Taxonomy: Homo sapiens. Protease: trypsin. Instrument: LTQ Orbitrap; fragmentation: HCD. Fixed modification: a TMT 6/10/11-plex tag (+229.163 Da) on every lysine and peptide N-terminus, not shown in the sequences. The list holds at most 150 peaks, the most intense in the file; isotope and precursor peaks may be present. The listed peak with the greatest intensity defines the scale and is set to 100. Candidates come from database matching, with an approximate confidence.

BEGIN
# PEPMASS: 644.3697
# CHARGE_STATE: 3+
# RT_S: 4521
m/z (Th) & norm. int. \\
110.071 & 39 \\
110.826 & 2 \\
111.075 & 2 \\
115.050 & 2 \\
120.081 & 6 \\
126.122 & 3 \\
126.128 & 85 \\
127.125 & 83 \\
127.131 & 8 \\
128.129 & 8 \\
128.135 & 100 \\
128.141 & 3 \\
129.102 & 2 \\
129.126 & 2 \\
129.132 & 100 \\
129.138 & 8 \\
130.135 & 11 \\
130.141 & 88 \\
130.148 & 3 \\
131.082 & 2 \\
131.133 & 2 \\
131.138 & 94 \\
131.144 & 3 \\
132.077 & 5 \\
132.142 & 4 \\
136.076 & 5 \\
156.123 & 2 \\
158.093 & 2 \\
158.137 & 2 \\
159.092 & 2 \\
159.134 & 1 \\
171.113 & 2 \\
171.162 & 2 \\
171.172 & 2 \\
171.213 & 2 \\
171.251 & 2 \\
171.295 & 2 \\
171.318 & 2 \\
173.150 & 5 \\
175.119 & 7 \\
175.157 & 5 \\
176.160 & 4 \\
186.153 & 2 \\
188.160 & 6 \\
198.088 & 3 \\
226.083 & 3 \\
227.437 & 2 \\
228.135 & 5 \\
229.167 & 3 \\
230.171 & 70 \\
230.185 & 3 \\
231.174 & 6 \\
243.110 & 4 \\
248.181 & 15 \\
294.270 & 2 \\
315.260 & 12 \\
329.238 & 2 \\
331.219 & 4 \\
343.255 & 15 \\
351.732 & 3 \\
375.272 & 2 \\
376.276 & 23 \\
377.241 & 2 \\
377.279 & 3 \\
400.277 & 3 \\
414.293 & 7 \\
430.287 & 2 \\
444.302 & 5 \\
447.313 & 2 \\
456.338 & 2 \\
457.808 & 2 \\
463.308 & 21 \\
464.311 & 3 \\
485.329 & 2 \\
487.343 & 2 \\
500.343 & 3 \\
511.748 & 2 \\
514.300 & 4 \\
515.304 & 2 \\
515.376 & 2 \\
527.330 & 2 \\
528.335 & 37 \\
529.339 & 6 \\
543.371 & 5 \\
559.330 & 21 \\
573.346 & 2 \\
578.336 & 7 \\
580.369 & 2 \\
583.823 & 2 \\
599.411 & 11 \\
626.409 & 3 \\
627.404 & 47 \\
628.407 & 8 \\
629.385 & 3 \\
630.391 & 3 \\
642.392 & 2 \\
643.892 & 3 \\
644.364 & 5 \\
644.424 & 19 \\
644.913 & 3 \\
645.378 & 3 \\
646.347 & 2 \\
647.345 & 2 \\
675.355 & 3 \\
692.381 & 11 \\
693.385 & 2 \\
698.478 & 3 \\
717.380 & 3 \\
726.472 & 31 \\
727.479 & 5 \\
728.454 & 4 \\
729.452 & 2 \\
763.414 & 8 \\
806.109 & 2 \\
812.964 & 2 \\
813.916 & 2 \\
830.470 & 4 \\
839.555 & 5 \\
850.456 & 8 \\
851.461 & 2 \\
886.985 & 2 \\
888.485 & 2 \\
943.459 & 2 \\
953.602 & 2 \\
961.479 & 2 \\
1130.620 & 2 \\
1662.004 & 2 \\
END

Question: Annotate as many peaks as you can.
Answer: 376.276: y1; 463.308: y2; 578.336: y3; 692.381: y4; 763.414: y5; 850.456: y6; 343.255: b1; 414.293: b2; 528.335: b3; 627.404: b4; 726.472: b5; 839.555: b6; 953.602: b7; 675.355: y4-NH3; 961.479: y7-NH3; 315.260: a1; 500.343: a3; 599.411: a4; 698.478: a5; 228.135: int. IN; 243.110: int. NQ; 230.171: cleaved tag; 126.122: reporter; 126.128: reporter; 127.125: reporter; 127.131: reporter; 128.129: reporter; 128.135: reporter; 128.141: reporter; 129.126: reporter; 129.132: reporter; 129.138: reporter; 130.135: reporter; 130.141: reporter; 130.148: reporter; 131.133: reporter; 131.138: reporter; 131.144: reporter; 132.142: reporter isotope; 231.174: cleaved tag isotope; 377.279: y1 isotope; 464.311: y2 isotope; 529.339: b3 isotope; 628.407: b4 isotope; 693.385: y4 isotope; 727.479: b5 isotope; 851.461: y6 isotope

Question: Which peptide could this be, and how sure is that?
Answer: IANVVINQSANDSK, 0.99